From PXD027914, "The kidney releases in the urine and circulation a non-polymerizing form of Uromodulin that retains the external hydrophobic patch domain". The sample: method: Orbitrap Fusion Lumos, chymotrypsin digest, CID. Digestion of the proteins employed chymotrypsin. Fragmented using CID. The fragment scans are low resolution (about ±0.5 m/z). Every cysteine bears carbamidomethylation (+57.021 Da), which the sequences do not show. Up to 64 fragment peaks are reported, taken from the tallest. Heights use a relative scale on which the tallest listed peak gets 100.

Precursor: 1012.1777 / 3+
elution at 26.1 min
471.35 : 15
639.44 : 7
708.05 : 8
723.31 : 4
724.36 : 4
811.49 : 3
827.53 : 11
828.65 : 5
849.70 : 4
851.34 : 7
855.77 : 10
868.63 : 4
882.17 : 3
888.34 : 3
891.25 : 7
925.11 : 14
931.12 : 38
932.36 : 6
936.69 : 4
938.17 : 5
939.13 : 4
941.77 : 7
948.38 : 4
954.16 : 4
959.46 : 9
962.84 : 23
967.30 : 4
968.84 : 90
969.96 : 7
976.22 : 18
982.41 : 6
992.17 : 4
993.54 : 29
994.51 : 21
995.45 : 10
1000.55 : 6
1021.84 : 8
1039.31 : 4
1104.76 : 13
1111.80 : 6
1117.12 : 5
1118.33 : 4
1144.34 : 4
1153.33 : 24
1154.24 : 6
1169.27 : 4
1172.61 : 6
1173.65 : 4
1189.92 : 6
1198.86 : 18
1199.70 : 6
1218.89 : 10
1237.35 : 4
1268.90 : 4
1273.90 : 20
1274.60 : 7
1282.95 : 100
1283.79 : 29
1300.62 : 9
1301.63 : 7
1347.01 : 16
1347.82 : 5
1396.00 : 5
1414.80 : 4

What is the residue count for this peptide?
It contains 26 residues.

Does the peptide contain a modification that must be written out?
No, none.

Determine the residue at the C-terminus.
Residue: leucine or isoleucine (L/I).

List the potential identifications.
KVDKKVEPKSCDKTHTCPPCPAPELL
Conf.: almost certain, 99%
Next best: nothing close

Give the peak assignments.
471.35	y4 or b4
639.44	y6
708.05	b12^2
827.53	b7
828.65	b7 M+1
855.77	y22^3 or b22^3
868.63	y15^2
931.12	b24^3
941.77	b16^2
948.38	y16^2
968.84	b25^3
992.17	y17^2
993.54	y9
994.51	y9 M+1
1104.76	y19^2
1169.27	y20^2
1198.86	b20^2
1218.89	y21^2
1273.90	b22-H2O^2 or y22-H2O^2
1282.95	y22^2 or b22^2
1347.01	y23^2
1414.80	b12

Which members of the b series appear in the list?
b7, b12, b16, b20, b24 and b25.

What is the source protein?
Immunoglobulin gamma-1 heavy chain (P0DOX5), residues 212 to 237; the same sequence is also encoded elsewhere (other genes: 1).

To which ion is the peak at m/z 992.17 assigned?
Assignment for m/z 992.17: y17^2, i.e. the last 17 residues (SCDKTHTCPPCPAPELL), charge 2+.